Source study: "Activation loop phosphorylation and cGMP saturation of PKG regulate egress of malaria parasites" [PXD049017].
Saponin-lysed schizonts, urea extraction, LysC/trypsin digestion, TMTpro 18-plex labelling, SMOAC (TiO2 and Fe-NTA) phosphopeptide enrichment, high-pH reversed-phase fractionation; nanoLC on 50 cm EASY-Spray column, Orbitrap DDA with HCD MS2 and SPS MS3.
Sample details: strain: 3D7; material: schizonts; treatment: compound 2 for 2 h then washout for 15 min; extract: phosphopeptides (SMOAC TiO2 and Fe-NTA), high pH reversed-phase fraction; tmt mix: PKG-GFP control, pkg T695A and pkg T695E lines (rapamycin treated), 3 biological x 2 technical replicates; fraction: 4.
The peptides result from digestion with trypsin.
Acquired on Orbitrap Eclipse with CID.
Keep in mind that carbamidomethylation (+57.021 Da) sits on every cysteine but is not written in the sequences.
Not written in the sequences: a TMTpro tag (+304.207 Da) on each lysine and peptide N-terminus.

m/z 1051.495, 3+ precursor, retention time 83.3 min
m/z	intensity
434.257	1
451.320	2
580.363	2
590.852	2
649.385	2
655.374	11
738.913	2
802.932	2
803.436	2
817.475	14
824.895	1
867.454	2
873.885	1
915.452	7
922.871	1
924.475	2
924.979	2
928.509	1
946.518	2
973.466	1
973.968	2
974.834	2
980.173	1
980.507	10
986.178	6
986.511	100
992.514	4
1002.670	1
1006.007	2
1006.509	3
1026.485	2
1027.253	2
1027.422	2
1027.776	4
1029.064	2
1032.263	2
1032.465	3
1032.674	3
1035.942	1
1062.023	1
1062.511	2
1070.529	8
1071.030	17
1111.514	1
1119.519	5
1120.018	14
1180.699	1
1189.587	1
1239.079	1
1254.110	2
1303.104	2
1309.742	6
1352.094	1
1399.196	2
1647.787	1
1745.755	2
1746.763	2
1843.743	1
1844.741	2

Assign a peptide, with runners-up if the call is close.
EQKWEPS(ph)EENYEPAS(ph)EK [0.99]

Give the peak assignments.
451.32 y1, 580.36 y2, 915.45 y5, 1843.74 y12, 434.26 b1, 1180.70 b4, 590.85 b4++, 1309.74 b5, 655.37 b5++, 973.47 b10++, 1119.52 b12++, 649.39 y3-H3PO4, 817.48 y5-H3PO4, 946.52 y6-H3PO4, 1026.49 y6-H2O, 1745.76 y12-H3PO4, 802.93 b8-H3PO4++, 867.45 b9-H3PO4++, 924.48 b10-H3PO4++, 1006.01 b11-H3PO4++, 1070.53 b12-H3PO4++, 803.44 b8-H3PO4++ isotope, 924.98 b10-H3PO4++ isotope, 973.97 b10++ isotope, 1006.51 b11-H3PO4++ isotope, 1071.03 b12-H3PO4++ isotope, 1746.76 y12-H3PO4 isotope, 1844.74 y12 isotope

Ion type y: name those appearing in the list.
y1, y2, y5 and y12.

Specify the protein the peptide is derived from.
Uncharacterized protein (PF3D7_0410900, Q9U0H9), residues 42 to 58.

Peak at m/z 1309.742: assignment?
The signal at m/z 1309.742 is annotated b5: the first 5 residues (EQKWE), charge 1+.

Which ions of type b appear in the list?
b1, b4, b5, b10 and b12.